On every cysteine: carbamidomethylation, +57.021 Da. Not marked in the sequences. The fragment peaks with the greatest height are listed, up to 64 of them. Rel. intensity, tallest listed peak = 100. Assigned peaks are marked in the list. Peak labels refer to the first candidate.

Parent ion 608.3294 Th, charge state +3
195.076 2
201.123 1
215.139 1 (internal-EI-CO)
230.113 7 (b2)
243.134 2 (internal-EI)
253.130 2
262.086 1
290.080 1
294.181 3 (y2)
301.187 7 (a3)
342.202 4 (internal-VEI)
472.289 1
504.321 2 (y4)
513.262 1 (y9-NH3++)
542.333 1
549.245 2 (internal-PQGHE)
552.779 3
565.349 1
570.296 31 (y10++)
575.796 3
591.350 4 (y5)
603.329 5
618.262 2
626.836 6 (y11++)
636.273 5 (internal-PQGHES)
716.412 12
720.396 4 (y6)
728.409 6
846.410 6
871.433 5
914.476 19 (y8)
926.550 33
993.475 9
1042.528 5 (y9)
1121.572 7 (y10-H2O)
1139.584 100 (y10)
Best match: TQVEILPQGHESPIFK
How sure: very high
PTMs: none
Elemental formula: C83H131N21O25
Monoisotopic mass: 1821.9625 Da
Precursor mass error: +2.1 ppm
From protein: Macrophage-capping protein (CAPG, P40121)
Location: 326-341
Taxon: Homo sapiens
Precursor neutral mass: 1821.966 Da
Termini: one end was not made by the enzyme

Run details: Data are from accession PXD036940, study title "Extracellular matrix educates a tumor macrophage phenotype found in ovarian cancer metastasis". Organism(s): Homo sapiens. Sample conditions: clinical group: ovarian cancer metastasis; extract: ECM enrichment, urea solubilization, trypsin digest. The digestion used trypsin. Mass spectrometer: Q Exactive.